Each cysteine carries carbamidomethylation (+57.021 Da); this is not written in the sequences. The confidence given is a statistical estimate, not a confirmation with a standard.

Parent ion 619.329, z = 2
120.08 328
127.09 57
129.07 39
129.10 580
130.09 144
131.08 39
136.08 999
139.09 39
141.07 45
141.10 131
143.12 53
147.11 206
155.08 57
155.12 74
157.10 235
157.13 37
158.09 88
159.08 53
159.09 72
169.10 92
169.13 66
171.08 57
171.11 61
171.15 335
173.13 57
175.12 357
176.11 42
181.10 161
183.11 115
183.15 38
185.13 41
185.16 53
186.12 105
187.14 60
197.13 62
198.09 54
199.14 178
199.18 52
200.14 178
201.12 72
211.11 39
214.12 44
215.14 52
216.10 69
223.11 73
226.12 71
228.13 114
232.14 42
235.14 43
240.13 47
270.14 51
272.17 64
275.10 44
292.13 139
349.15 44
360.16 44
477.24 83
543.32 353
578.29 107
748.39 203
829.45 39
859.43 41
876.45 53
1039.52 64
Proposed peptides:
  VVYQGLTGSTGR: 0.99
Mods: none
Formula: C53H88N16O18
Intensity explained: 35%
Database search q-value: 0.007
Precursor neutral mass: 1236.643 Da
Order taken from the database: G5-L6, G8-T10
Assigned peaks:
  136.08 immonium Y
  175.12 y1
  171.15 a2
  748.39 y8
  199.14 b2
  578.29 y6
  158.09 y1-NH3
  477.24 y5
  1039.52 y10
  876.45 y9
  349.15 int. YQG
  232.14 y2
  859.43 y9-NH3

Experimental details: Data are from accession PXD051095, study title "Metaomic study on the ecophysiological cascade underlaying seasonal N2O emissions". Sample details: organism: wastewater treatment plant microbial community; extract: total protein, tryptic peptides. The protease used was trypsin. MS instrument: Q Exactive Plus | fragmentation: HCD.